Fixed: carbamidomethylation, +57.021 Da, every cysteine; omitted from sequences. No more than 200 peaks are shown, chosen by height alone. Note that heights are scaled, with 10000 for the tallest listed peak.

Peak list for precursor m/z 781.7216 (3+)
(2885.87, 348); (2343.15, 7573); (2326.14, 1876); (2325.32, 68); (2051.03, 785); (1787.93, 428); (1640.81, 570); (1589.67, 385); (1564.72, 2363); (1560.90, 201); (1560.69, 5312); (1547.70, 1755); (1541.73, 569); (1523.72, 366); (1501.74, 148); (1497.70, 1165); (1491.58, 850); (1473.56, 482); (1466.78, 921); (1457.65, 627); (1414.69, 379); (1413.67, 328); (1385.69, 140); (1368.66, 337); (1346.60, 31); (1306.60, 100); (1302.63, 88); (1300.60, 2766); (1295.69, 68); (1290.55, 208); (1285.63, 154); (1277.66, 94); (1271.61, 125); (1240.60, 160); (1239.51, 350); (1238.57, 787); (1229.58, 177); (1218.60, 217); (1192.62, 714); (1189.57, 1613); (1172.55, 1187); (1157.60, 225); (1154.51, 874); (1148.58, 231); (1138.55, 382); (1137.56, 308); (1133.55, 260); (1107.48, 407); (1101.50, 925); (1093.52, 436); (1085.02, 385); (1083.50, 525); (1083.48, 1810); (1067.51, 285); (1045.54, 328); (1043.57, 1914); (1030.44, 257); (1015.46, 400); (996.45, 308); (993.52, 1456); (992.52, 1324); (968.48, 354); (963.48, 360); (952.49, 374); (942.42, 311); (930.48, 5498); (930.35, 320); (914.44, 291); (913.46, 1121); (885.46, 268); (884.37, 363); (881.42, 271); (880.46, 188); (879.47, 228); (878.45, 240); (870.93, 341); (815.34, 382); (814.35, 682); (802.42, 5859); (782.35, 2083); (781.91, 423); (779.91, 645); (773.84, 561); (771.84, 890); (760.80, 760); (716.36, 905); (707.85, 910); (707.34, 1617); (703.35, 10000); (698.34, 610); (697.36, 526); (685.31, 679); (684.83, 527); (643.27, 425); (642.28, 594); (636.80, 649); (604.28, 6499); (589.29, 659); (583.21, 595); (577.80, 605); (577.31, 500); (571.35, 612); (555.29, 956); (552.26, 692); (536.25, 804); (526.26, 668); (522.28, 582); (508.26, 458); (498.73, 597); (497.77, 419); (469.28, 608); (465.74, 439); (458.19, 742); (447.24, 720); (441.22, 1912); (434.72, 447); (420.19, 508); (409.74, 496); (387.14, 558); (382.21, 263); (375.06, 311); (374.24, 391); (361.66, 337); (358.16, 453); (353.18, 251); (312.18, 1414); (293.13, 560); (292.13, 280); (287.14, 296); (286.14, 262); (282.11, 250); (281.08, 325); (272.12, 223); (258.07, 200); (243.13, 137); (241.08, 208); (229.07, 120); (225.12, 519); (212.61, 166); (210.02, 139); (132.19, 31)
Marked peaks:
312.18  y2 +HR
441.22  y3 +E
604.28  y4 +Y
703.35  y5 +V
802.42  y6 +V
930.48  y7 +Q
465.74  y7++
1043.57  y8 +L
522.28  y8++
292.13  b2 +YQ
420.19  b3 +Q
685.31  b5 +HQ
814.35  b6 +E
1101.50  b9 +SLS
1172.55  b10 +A
1300.60  b11 +Q
1413.67  b12 +L
707.34  b12++
1541.73  b13 +Q
1640.81  b14 +V
1085.02  b18++
913.46  y7-NH3
577.31  y9-H2O++
577.80  y9-NH3++
996.45  b8-H2O
498.73  b8-H2O++
1083.48  b9-H2O
642.28  b11-NH3++
698.34  b12-H2O++
1523.72  b13-H2O
1385.69  a12
2343.15  precursor
287.14  int SAQ
Sequence: YQQHQESLSAQLQVVYEHR
ID confidence: 99%
Lower-ranked matches: none found
PTMs: none
Share of listed intensity explained: 50%
Protein: Golgi integral membrane protein 4 (GOLIM4, O00461)

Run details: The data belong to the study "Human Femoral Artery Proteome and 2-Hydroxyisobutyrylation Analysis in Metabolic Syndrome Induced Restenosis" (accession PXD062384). The sample under study is from Homo sapiens. Digestion protease: trypsin. The peptides were measured on timsTOF Pro. Charge deconvolution was applied to those fragments whose charge was readable.